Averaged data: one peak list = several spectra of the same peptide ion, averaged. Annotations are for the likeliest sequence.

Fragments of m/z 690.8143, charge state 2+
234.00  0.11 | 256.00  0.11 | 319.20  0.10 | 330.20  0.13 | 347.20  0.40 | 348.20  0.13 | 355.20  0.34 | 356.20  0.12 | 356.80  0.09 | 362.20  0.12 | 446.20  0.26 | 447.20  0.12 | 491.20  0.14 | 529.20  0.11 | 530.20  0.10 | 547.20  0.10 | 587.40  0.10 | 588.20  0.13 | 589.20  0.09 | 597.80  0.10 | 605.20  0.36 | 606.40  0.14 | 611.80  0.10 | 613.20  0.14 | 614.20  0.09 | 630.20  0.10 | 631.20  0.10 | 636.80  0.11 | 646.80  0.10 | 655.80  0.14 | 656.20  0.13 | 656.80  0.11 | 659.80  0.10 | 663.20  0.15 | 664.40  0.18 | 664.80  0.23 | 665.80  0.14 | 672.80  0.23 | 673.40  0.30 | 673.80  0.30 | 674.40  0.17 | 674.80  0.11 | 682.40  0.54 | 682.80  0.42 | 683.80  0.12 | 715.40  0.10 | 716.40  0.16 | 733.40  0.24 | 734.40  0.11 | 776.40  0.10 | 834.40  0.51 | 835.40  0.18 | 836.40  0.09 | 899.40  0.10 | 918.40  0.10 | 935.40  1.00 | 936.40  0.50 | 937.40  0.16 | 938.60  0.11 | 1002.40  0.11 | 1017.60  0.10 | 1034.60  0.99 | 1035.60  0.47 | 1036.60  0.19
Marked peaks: 234.00 [y2+] | 362.20 [y3+] | 491.20 [y4+] | 605.20 [y5+] | 733.40 [y6+] | 834.40 [y7+] | 935.40 [y8+] | 1034.60 [y9+] | 597.80 [y10++] | 347.20 [b2+] | 446.20 [b3+] | 547.20 [b4+] | 776.40 [b6+] | 918.40 [y8-NH3+] | 529.20 [b4-H2O+] | 630.20 [b5-H2O+] | 1002.40 [b8-NH3+] | 319.20 [a2+] | 682.80 [precursor-NH3++] | 734.40 [y6+ M+1] | 835.40 [y7+ M+1] | 936.40 [y8+ M+1] | 1035.60 [y9+ M+1]
Rank 1: WC[Carbamidomethyl]VTTQNEQSK (99%)
Molecular formula: C57H89N17O21S | Intensity explained: 52% | Residues the ladder does not order: S10-K11

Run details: Sample from Danio rerio. Fragment ions were generated by CID. Expect fragment mass errors of up to 0.5 m/z.